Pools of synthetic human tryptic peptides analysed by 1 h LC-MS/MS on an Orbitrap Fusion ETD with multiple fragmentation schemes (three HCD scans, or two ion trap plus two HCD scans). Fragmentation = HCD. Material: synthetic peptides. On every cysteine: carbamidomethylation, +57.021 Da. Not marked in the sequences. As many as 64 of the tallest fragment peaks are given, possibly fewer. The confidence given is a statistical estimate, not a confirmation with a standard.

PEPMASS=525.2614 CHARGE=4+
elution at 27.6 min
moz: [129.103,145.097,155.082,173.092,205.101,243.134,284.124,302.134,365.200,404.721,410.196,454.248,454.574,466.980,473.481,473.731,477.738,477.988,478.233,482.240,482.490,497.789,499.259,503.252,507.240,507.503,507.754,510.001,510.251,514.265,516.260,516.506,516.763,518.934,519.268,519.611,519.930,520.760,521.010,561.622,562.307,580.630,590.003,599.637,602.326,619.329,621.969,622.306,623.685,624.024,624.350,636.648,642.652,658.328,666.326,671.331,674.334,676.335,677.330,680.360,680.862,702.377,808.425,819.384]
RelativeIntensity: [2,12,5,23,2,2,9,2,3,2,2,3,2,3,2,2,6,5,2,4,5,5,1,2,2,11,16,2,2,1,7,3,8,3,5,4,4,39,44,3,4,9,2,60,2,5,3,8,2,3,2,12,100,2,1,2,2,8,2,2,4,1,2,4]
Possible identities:
  ATEGGGKEMNEIKTQFTTR, 90%
Monoisotopic mass: 2097.0161 Da
Intensity explained: 73%
Order not fixed by the main ion series: G6-M9, I12-R19
Fragment annotation: {"a2": 145.097, "b2-H2O": 155.082, "b2": 173.092, "EI internal": 243.134, "b3-H2O": 284.124, "b3": 302.134, "TQFT internal": 478.233, "y17 4+": 482.240, "y17 4+ 13C": 482.490, "y8 2+": 497.789, "y18 4+": 507.503, "y18 4+ 13C": 507.754, "parent-H2O 4+": 520.760, "parent-NH3 4+": 521.010, "y14 3+": 561.622, "y9 2+": 562.307, "y15 3+": 580.630, "y16 3+": 599.637, "y10 2+": 619.329, "y17 3+": 642.652, "y18 3+": 676.335}